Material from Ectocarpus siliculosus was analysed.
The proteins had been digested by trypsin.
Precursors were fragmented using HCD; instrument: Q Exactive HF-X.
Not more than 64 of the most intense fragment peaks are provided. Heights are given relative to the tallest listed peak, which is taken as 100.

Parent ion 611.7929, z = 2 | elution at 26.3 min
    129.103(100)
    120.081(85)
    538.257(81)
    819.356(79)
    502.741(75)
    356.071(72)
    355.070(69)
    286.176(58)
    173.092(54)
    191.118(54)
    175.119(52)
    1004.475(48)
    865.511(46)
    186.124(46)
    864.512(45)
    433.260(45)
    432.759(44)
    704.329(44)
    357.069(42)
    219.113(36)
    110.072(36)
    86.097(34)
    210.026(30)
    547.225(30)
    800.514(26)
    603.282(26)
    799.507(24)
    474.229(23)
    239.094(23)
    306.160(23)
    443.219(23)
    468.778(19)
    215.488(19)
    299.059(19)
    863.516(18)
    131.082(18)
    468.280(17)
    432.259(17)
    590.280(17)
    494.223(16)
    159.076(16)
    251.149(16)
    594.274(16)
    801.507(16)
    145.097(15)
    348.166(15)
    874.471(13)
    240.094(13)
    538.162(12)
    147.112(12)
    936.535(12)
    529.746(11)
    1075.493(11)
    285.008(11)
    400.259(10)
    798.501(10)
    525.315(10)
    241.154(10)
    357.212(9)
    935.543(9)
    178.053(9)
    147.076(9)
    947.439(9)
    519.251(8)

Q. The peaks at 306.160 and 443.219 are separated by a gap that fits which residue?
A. The separation is 137.059, consistent with histidine (H) at residue mass 137.059.

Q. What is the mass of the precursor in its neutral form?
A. Applying (m/z − 1.00728) × 2 yields 1221.571 Da.

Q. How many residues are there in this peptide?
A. Peptide length = 10 residues.

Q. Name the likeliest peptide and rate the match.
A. FAGKDNFHMR
How sure: very high

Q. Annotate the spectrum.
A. 110.072 (imm(H)), 120.081 (imm(F)), 175.119 (y(1)), 191.118 (a(2)), 219.113 (b(2)), 306.160 (y(2)), 443.219 (y(3)), 474.229 (y(7) 2+), 494.223 (y(8)-NH3 2+), 502.741 (y(8) 2+), 519.251 (b(5)), 529.746 (y(9)-NH3 2+), 538.257 (y(9) 2+), 590.280 (y(4)), 603.282 (precursor-NH3 2+), 704.329 (y(5)), 819.356 (y(6)), 947.439 (y(7)), 1004.475 (y(8))

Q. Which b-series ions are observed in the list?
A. b2 and b5.

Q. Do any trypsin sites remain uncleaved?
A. Count: 1. Location: after K4.